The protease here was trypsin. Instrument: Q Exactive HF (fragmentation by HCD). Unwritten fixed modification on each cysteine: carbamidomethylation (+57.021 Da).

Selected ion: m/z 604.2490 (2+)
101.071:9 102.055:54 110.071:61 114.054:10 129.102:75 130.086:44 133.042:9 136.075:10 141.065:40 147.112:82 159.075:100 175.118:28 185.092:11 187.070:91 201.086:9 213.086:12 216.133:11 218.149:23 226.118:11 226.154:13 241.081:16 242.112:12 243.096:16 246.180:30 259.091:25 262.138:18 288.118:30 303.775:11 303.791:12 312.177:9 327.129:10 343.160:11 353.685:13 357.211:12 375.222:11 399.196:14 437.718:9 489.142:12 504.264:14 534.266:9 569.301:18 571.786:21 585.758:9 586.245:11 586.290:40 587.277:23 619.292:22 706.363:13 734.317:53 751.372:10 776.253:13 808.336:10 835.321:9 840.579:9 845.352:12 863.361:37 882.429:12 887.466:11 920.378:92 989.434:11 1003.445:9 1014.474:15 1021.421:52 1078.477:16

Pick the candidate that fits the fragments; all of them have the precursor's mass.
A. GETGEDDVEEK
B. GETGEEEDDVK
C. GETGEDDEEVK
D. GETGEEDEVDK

Option C, GETGEDDEEVK.

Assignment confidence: very strong, 99%
Ions assigned:
E immonium	102.055
y1-H2O+	129.102
y1-NH3+	130.086
y1+	147.112
a2+	159.075
b2+	187.070
internal-EE-H2O	241.081
y2+	246.180
internal-EE	259.091
b3+	288.118
b4-H2O+	327.129
y3-H2O+	357.211
y3+	375.222
internal-EDDE	489.142
y4+	504.264
y5+	619.292
y6+	734.317
y7-H2O+	845.352
y7+	863.361
y8+	920.378
y9+	1021.421